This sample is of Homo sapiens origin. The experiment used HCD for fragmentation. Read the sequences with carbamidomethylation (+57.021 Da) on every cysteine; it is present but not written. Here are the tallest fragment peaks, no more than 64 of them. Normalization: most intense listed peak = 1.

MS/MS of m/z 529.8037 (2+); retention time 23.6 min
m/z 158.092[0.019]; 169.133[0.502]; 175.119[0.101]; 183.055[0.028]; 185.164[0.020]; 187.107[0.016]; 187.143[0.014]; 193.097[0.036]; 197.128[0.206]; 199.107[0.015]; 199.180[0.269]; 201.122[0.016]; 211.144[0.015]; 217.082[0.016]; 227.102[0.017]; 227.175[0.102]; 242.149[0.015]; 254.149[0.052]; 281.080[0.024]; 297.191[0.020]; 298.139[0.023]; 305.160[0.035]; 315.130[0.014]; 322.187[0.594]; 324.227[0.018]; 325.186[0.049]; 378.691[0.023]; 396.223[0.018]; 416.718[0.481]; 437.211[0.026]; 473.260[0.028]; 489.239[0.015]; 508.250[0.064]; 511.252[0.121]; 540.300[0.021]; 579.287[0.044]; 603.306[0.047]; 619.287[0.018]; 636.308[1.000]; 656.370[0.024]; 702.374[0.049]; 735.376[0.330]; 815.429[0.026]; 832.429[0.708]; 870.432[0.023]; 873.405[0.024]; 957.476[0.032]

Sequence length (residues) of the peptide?
The peptide is 10 residues long.

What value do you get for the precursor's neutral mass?
In daltons, 1057.593, from (m/z − 1.00728) × 2.

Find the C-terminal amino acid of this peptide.
The residue is arginine (R).

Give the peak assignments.
ion	m/z
y6	636.308
y8	832.429
y2	322.187
PV-CO internal	169.133
y8++	416.718
y7	735.376
a2	199.180
PV internal	197.128
PVGAAN(+0.98) internal	511.252
b2	227.175
y1	175.119
y4	508.250
PVG internal	254.149
PVGA internal	325.186
y5	579.287
y2-NH3	305.160
y9++	473.260
y3	437.211
y1-NH3	158.092
y6-NH3	619.287
PVGAA internal	396.223
b3	324.227
LP internal	211.144
GAAN(+0.98) internal	315.130

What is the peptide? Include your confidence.
- ILPVGAAN(+0.98)FR (very high, 99%)